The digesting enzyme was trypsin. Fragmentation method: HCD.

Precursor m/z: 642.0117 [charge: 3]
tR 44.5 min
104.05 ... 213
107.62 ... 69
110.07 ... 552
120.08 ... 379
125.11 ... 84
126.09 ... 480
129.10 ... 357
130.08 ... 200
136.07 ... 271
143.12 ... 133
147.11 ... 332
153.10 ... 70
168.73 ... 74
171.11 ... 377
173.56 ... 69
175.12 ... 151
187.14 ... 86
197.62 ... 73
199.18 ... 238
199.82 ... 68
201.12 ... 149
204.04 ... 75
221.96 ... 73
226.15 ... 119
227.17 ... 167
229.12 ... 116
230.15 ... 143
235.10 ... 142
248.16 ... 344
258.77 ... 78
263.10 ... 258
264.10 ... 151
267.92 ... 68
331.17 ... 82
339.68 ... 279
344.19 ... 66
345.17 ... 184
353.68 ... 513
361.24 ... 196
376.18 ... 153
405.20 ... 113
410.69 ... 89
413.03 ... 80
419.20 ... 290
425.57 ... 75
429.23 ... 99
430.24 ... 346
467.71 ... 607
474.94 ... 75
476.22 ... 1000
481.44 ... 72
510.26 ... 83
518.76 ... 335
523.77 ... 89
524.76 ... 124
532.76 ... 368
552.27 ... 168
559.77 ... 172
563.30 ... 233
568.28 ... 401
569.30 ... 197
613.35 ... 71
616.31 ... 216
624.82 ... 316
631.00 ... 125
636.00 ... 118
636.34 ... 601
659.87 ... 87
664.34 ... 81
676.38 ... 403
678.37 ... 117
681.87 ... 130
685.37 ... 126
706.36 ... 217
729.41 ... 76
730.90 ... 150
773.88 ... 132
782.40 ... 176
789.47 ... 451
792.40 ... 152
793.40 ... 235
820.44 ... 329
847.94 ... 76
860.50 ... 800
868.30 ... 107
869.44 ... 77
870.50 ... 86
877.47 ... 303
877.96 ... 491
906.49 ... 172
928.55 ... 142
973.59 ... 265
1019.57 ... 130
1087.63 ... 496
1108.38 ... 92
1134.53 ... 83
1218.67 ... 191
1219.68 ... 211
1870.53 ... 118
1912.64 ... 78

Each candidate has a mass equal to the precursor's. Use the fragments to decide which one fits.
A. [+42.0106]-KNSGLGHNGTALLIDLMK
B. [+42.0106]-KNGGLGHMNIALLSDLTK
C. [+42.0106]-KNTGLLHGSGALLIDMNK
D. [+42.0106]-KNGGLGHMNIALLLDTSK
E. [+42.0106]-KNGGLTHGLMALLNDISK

B, peptide [+42.0106]-KNGGLGHMNIALLSDLTK.

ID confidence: high, 99%
Peak annotations: 147.11: y1, 248.16: y2, 361.24: y3, 563.30: y5, 676.38: y6, 789.47: y7, 860.50: y8, 973.59: y9, 1087.63: y10, 1218.67: y11, 678.37: y12²⁺, 820.44: y16²⁺, 877.47: y17²⁺, 171.11: b1, 569.30: b6, 706.36: b7, 353.68: b7²⁺, 419.20: b8²⁺, 476.22: b9²⁺, 532.76: b10²⁺, 568.28: b11²⁺, 624.82: b12²⁺, 782.40: b15²⁺, 129.10: y1-H2O, 130.08: y1-NH3, 230.15: y2-H2O, 552.27: b6-NH3, 345.17: b7-NH3²⁺, 410.69: b8-NH3²⁺, 467.71: b9-NH3²⁺, 523.77: b10-H2O²⁺, 559.77: b11-NH3²⁺, 616.31: b12-NH3²⁺, 773.88: b15-NH3²⁺, 143.12: a1, 636.00: parent-H2O³⁺, 636.34: parent-NH3³⁺, 199.18: int(LL-CO), 201.12: int(LS), 227.17: int(LL), 229.12: int(DL), 429.23: int(LLSD), 104.05: immonium M, 110.07: immonium H, 877.96: y17²⁺ isotope, 1219.68: y11 isotope